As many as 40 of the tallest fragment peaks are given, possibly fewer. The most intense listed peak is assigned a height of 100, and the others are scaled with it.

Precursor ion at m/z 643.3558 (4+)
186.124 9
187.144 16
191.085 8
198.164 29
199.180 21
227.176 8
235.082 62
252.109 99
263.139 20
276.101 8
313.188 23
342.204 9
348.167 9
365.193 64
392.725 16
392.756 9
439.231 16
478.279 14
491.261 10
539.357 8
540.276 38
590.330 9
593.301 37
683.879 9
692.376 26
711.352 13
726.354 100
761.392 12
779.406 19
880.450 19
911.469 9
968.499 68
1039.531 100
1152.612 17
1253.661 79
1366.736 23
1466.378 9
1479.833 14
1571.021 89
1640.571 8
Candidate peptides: {"NHIIDVSPSKLITIAGGKWTTYR": 0.99}
Modified residues: none | Formula: C117H188N32O33 | Calculated monoisotopic mass: 2569.4017 Da | Mass error: -2.9 ppm | Matched intensity: 77% | Precursor neutral mass: 2569.394 Da | Order taken from the database: N1-H2, P8-K10, G17-K18, T21-R23
Peak identities: y3 = 439.231; y4 = 540.276; y5 = 726.354; y7 = 911.469; y8 = 968.499; y9 = 1039.531; y10 = 1152.612; y11 = 1253.661; y12 = 1366.736; y12^2+ = 683.879; y13 = 1479.833; b2 = 252.109; b3 = 365.193; b4 = 478.279; b5 = 593.301; b6 = 692.376; b7 = 779.406; b2-NH3 = 235.082; b3-NH3 = 348.167; b7-H2O = 761.392; GK internal = 186.124; II-CO internal = 199.180; II internal = 227.176; PSK internal = 313.188; IID internal = 342.204; PSKLI internal = 539.357

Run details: The sample originates from Schistosoma mansoni. Sample conditions: material: esophageal fragment; time: adult, 45 days after mouse infection. The digest was prepared with trypsin.